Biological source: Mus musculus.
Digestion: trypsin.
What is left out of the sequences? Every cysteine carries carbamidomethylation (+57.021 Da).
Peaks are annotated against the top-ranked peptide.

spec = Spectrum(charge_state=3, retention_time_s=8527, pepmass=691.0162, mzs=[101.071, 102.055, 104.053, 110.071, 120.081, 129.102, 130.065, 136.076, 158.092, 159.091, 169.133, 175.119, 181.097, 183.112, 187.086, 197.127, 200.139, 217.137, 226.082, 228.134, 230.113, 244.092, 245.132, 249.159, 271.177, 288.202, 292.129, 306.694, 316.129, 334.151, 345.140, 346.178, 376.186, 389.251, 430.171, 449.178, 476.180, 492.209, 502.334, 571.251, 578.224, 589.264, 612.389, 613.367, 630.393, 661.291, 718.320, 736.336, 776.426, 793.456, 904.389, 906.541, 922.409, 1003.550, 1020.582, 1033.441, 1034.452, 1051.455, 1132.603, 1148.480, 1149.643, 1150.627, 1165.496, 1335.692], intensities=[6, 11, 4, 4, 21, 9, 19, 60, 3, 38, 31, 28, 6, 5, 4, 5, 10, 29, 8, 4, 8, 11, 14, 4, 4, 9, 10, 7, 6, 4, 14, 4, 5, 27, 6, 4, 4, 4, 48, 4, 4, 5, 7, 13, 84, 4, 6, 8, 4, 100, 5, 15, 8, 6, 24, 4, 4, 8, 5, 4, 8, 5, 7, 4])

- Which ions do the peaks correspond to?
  {"y1": 175.119, "y2": 288.202, "y3": 389.251, "y4": 502.334, "y5": 630.393, "y6": 793.456, "y7": 906.541, "y8": 1020.582, "b2": 245.132, "b3": 346.178, "b5": 589.264, "b6": 736.336, "b7": 922.409, "b8": 1051.455, "b9": 1165.496, "y1-17": 158.092, "y2-17": 271.177, "y5-17": 613.367, "y5-18^2+": 306.694, "y6-17": 776.426, "y8-17": 1003.550, "y9-17": 1132.603, "b5-18": 571.251, "b6-18": 718.320, "b8-18": 1033.441, "b9-17": 1148.480, "a2": 217.137, "internal NL-28": 200.139, "internal NL": 228.134, "internal TQ": 230.113, "internal QD": 244.092, "internal YQ": 292.129, "internal WE": 316.129, "internal TQD": 345.140, "internal WEN": 430.171, "internal DFW": 449.178, "internal MTQD": 476.180, "internal TQDF": 492.209, "internal DFWE": 578.224, "imm Q": 101.071, "imm E": 102.055, "imm M": 104.053, "imm F": 120.081, "imm Y": 136.076, "imm W": 159.091, "b8-18 M+1": 1034.452}

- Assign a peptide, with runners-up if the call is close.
  LMTQDFWENLYQLTLR
ID confidence: 99%
Other possibilities: none in contention

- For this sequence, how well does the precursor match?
  The calculated m/z comes out at 691.0154, for an error of +1.1 ppm.

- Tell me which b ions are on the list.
  b2, b3, b5, b6, b7, b8 and b9.

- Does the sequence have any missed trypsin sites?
  No.